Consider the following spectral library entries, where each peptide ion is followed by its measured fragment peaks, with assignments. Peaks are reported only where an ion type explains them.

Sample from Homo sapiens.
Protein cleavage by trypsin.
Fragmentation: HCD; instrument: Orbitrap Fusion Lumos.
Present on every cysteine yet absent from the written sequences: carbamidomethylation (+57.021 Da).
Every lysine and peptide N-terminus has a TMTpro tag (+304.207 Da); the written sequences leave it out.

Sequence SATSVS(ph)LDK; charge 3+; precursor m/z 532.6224
<peaks>
    566.346 <100> <y2>
    451.319 <51> <y1>
    651.362 <39> <b4>
    819.452 <29> <b6-98>
    564.331 <28> <b3>
    633.352 <22> <b4-18>
    463.283 <16> <b2>
    546.320 <10> <b3-18>
    679.430 <10> <y3>
    748.451 <8> <y4-98>
    305.214 <8> <cleaved tag>
    732.420 <7> <b5-18>
    374.729 <7> <y4-98(2+)>
    750.430 <7> <b5>
    392.246 <6> <b1>
    424.263 <4> <y5-98(2+)>
    623.368 <4> <a4>
    499.962 <4> <prec-98(3+)>
    847.519 <4> <y5-98>
    548.335 <4> <y2-18>
    899.417 <3> <b6-18>
    536.335 <2> <a3>
    934.551 <2> <y6-98>
</peaks>
Certainty: 0.98

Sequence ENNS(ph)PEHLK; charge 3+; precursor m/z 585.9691
<peaks>
    553.309 <100> <prec-98(3+)>
    451.319 <50> <y1>
    564.403 <41> <y2>
    731.363 <34> <b4-98>
    351.235 <31> <y3(2+)>
    547.762 <21> <b7-98(2+)>
    957.457 <18> <b6-98>
    110.071 <17> <immonium H>
    464.282 <16> <y5(2+)>
    662.342 <16> <b3>
    701.461 <15> <y3>
    927.556 <9> <y5>
    305.214 <7> <cleaved tag>
    548.299 <6> <b2>
    434.257 <6> <b1>
    1055.433 <6> <b6>
    596.750 <5> <b7(2+)>
    498.793 <5> <y6-98(2+)>
    604.305 <4> <b8-98(2+)>
    364.161 <4> <internal PEH>
    251.150 <4> <internal HL>
    830.503 <3> <y4>
    223.155 <3> <internal HL-28>
    812.493 <3> <y4-18>
    1094.516 <3> <b7-98>
    555.814 <2> <y7-98(2+)>
</peaks>
Certainty: 0.99